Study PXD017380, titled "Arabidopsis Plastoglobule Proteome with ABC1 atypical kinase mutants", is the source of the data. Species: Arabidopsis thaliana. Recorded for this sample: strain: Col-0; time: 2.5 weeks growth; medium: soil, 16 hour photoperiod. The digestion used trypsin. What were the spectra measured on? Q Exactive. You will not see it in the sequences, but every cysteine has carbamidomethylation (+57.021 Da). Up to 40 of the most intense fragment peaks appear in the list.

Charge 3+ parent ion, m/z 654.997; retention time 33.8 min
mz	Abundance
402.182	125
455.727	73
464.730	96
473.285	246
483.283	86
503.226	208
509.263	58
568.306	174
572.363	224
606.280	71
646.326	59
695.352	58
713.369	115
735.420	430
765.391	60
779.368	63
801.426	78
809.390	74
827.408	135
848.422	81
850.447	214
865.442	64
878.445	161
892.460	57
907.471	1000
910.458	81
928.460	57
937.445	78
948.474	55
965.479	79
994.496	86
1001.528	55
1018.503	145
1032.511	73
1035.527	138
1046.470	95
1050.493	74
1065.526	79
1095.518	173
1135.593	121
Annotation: 473.285 -> y4; 572.363 -> y5 +V; 735.420 -> y6 +Y; 850.447 -> y7 +D; 907.471 -> y8 +G; 1035.527 -> y9 +Q; 402.182 -> b3 +TYH; 503.226 -> b4 +T; 713.369 -> b6 +PL; 827.408 -> b7 +N; 928.460 -> b8 +T; 464.730 -> b8 2+; 1018.503 -> y9-NH3; 509.263 -> y9-H2O 2+; 695.352 -> b6-H2O; 809.390 -> b7-H2O; 910.458 -> b8-H2O; 455.727 -> b8-H2O 2+; 1095.518 -> b10-H2O; 606.280 -> b11-NH3 2+
Peptide: TYHTPLNTQGDYVNALR (0.99)
Mods: none; Matched intensity: 69%; Cleavages seen: 10 of 16; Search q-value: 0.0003; Neutral mass: 1961.969 Da; Order not fixed by the main ion series: T1-H3, P5-L6, N14-R17